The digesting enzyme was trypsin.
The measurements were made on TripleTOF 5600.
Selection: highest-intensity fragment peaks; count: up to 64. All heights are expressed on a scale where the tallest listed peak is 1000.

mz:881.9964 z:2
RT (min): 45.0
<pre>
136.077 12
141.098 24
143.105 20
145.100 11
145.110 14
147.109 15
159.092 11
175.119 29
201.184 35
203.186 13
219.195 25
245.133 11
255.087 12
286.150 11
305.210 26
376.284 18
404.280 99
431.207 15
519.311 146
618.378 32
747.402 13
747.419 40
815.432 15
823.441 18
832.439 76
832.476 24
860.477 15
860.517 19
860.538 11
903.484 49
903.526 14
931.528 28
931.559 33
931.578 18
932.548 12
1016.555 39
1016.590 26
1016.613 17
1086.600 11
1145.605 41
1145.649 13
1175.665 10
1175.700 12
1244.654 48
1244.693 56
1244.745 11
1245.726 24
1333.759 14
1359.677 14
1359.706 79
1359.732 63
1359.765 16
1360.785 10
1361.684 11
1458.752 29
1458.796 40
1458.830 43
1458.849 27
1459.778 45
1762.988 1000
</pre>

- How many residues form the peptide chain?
  Residues: 12.

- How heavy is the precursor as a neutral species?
  Result 1761.978 Da; calc: (m/z − 1.00728) × 2.

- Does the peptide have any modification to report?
  Yes, it has an iTRAQ 8-plex tag on the N-terminus.

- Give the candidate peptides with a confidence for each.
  {"(itraq8)-VDVELAPFWVQR": "secure"}

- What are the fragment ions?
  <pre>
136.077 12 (none)
141.098 24 (none)
143.105 20 (none)
145.100 11 (none)
145.110 14 (none)
147.109 15 (none)
159.092 11 (imm W)
175.119 29 (y1+)
201.184 35 (none)
203.186 13 (none)
219.195 25 (none)
245.133 11 (none)
255.087 12 (none)
286.150 11 (y2-NH3+)
305.210 26 (intact tag)
376.284 18 (a1+)
404.280 99 (b1+)
431.207 15 (internal PFW)
519.311 146 (b2+)
618.378 32 (b3+)
747.402 13 (none)
747.419 40 (b4+)
815.432 15 (y6-NH3+)
823.441 18 (none)
832.439 76 (y6+)
832.476 24 (none)
860.477 15 (none)
860.517 19 (b5+)
860.538 11 (none)
903.484 49 (y7+)
903.526 14 (none)
931.528 28 (b6+)
931.559 33 (none)
931.578 18 (none)
932.548 12 (none)
1016.555 39 (y8+)
1016.590 26 (none)
1016.613 17 (none)
1086.600 11 (none)
1145.605 41 (y9+)
1145.649 13 (none)
1175.665 10 (b8+)
1175.700 12 (none)
1244.654 48 (none)
1244.693 56 (y10+)
1244.745 11 (none)
1245.726 24 (none)
1333.759 14 (none)
1359.677 14 (none)
1359.706 79 (y11+)
1359.732 63 (none)
1359.765 16 (none)
1360.785 10 (none)
1361.684 11 (none)
1458.752 29 (none)
1458.796 40 (none)
1458.830 43 (none)
1458.849 27 (none)
1459.778 45 (none)
1762.988 1000 (precursor+)
</pre>

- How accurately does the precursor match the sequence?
  Calc. m/z 881.9933, error +3.5 ppm.

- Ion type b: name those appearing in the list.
  b1, b2, b3, b4, b5, b6 and b8.

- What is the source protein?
  Probable glucan 1,3-alpha-glucosidase (Ahy_A08g040975, A0A445C184), residues 887 to 898.

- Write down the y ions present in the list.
  y1, y6, y7, y8, y9, y10 and y11.